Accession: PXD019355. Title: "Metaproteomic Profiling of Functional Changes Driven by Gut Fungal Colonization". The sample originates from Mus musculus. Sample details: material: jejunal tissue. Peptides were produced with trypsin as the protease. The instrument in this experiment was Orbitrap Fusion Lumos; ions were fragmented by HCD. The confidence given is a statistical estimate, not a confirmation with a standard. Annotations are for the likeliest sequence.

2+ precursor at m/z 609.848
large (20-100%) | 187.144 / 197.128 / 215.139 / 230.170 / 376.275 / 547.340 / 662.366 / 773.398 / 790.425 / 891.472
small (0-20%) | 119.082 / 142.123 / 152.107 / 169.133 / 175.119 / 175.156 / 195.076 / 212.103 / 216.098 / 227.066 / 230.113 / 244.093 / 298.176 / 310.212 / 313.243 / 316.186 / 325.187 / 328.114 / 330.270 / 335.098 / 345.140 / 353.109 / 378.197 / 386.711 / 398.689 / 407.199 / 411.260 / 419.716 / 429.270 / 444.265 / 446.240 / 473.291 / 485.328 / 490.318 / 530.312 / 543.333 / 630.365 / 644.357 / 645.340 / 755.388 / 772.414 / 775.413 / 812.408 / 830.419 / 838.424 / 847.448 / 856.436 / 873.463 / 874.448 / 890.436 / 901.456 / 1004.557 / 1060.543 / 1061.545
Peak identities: 376.275 (y1), 490.318 (y2), 547.340 (y3), 662.366 (y4), 790.425 (y5), 891.472 (y6), 446.240 (y6(2+)), 1004.557 (y7), 215.139 (b2), 429.270 (b4), 473.291 (y2-NH3), 530.312 (y3-NH3), 644.357 (y4-H2O), 645.340 (y4-NH3), 772.414 (y5-H2O), 773.398 (y5-NH3), 386.711 (y5-H2O(2+)), 873.463 (y6-H2O), 874.448 (y6-NH3), 197.128 (b2-H2O), 310.212 (b3-H2O), 411.260 (b4-H2O), 187.144 (a2), 212.103 (internal TQ-H2O), 216.098 (internal QD-CO), 230.113 (internal TQ), 244.093 (internal QD), 298.176 (internal TIT-H2O), 316.186 (internal TIT), 345.140 (internal TQD), 230.170 (intact tag)
Rank 1: LTITQDGNK(tmt)
Confidence in the match: confident
Modifications: a TMT 6/10/11-plex tag on K9 | Monoisotopic mass: 1217.6819 Da | Matched intensity: 86% | Backbone bonds with an ion: 7 of 8 | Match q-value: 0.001 | Organism: Mus musculus